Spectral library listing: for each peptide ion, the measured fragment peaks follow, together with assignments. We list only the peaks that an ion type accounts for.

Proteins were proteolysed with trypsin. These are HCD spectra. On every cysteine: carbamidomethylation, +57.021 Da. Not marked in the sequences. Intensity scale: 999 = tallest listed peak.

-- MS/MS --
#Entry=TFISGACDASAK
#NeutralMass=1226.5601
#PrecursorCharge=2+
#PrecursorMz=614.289
#mz, I(rel), assignment
86.10, 450, imm(L/I)
120.08, 131, imm(F)
129.10, 60, y1-H2O
130.09, 31, y1-NH3
133.04, 30, imm(C(cam))
147.11, 47, y1
201.12, 90, y2-NH3
218.15, 30, y2
221.13, 999, a2
249.12, 548, b2
276.07, 18, internal CD
305.18, 75, y3
347.10, 28, internal ACD
362.21, 30, b3
376.22, 80, y4
491.25, 53, y5
651.28, 72, y6
722.31, 42, y7
779.34, 186, y8
848.35, 19, y9-H2O
866.37, 448, y9
979.45, 239, y10
Reliability: near certain, 99%

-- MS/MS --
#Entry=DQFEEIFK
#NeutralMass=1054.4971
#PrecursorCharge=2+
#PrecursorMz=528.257
#mz, I(rel), assignment
84.05, 193, imm(E-H2O)
84.08, 181, imm(K-NH3)
86.10, 999, imm(L/I)
88.04, 233, a1
101.07, 114, imm(Q)
102.06, 124, imm(E)
120.08, 459, imm(F)
129.10, 222, y1-H2O
130.09, 129, y1-NH3
147.11, 211, y1
216.10, 41, a2
226.08, 32, b2-H2O
227.07, 72, b2-NH3
244.09, 131, b2
294.18, 181, y2
406.16, 74, internal FEE
407.26, 37, y3
536.31, 35, y4
665.35, 40, y5
812.42, 105, y6
Reliability: near certain, 99%

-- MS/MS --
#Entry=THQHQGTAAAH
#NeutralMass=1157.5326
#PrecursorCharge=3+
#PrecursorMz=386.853
#mz, I(rel), assignment
84.05, 235, imm(Q-NH3)
101.07, 250, imm(Q)
110.07, 999, imm(H)
156.08, 973, y1
221.10, 113, b2-H2O
227.11, 104, y2
239.12, 176, b2
367.17, 84, b3
369.19, 101, y4
Reliability: near certain, 99%

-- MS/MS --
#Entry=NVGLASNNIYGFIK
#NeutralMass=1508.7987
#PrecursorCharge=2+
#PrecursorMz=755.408
#mz, I(rel), assignment
120.08, 420, imm(F)
129.10, 159, y1-H2O
130.09, 93, y1-NH3
136.08, 331, imm(Y)
147.11, 227, y1
186.12, 999, a2
197.09, 131, b2-NH3
214.12, 903, b2
242.15, 100, internal GLA
260.20, 104, y2
271.14, 484, b3
368.16, 76, internal YGF
464.29, 165, y4
627.35, 244, y5
854.47, 70, y7
968.51, 71, y8
1055.55, 221, y9
1126.59, 258, y10
1296.69, 244, y12
1297.69, 269, y12 isotope
Reliability: near certain, 99%

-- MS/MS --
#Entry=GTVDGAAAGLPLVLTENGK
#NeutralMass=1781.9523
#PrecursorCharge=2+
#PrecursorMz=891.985
#mz, I(rel), assignment
129.10, 111, y1-H2O
159.08, 110, b2
183.15, 98, internal LP-CO
187.15, 94, internal LT-CO
200.10, 88, internal GAA
211.14, 91, internal LP
215.14, 180, internal LT
240.13, 155, b3-H2O
244.09, 108, internal EN
310.21, 156, internal PLV
315.13, 143, internal DGAA
318.18, 161, y3
355.16, 98, b4-H2O
412.18, 96, b5-H2O
447.22, 137, y4
483.22, 202, b6-H2O
548.27, 410, y5
554.26, 141, b7-H2O
625.30, 143, b8-H2O
661.35, 324, y6
804.44, 137, y17-NH3(2+)
953.53, 140, y9-NH3
970.56, 999, y9
1005.52, 126, b12-H2O
1083.64, 107, y10
1140.67, 542, y11
1211.71, 320, y12
1282.75, 309, y13
1525.81, 94, y16
Reliability: near certain, 99%

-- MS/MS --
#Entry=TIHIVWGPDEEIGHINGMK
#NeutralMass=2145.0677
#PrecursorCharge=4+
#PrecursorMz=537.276
#mz, I(rel), assignment
159.09, 777, imm(W)
187.14, 209, a2
215.14, 150, b2
270.11, 140, internal GPD
308.17, 119, internal IGH
334.19, 127, b3-H2O
335.17, 122, y3
342.13, 117, internal PDE
350.22, 118, internal HIV
352.20, 999, b3
374.12, 149, internal DEE
378.70, 95, y7(2+)
435.24, 88, y8(2+)
437.29, 88, a4
447.22, 309, y12(3+)
449.22, 287, y4
465.28, 540, b4
471.17, 146, internal PDEE
490.75, 104, y9-H2O(2+)
562.30, 266, y5
564.28, 86, y10(2+)
564.35, 275, b5
621.79, 245, y11(2+)
670.32, 205, y12(2+)
698.83, 147, y13(2+)
756.38, 625, y7
807.46, 206, b7
869.47, 255, y8
998.51, 100, y9
1242.58, 91, y11
Reliability: near certain, 99%